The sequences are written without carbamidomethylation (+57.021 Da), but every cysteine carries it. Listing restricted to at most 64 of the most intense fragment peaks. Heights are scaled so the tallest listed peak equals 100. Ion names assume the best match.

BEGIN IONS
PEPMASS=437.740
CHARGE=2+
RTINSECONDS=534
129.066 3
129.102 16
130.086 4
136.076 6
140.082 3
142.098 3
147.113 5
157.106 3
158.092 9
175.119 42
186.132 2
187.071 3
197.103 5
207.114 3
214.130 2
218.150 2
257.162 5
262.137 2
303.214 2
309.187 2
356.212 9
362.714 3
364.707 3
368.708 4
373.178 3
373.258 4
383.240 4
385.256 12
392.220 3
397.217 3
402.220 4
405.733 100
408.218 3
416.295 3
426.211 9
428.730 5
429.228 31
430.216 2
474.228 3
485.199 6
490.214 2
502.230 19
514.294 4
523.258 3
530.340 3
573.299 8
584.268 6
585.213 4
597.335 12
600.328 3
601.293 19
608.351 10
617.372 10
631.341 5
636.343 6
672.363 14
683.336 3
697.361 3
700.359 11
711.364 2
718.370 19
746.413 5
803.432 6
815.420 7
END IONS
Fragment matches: y1 +R at 175.119 | y3 +VV at 373.258 | y5 +EE at 631.341 | y6 +S at 718.370 | b3 +RSE at 373.178 | b4 +E at 502.230 | b5 +V at 601.293 | b6 +V at 700.359 | y1-NH3 at 158.092 | y2-NH3 at 257.162 | b4-NH3 at 485.199 | b5-NH3 at 584.268 | b6-NH3 at 683.336 | a4 at 474.228 | a5 at 573.299 | a6 at 672.363 | precursor-H2O++ at 428.730 | precursor-NH3++ at 429.228
Possible identities: {"RSEEVVR": "99%"}
Modified residues: none
Formula: C35H63N13O13
Bonds covered: 6 of 6
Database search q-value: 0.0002
Taxon: Mus musculus
Precursor neutral mass: 873.465 Da

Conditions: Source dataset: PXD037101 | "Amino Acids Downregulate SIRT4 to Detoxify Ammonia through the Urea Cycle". This sample is of Mus musculus origin. The digesting enzyme was trypsin. Setup: Orbitrap Fusion Lumos, HCD.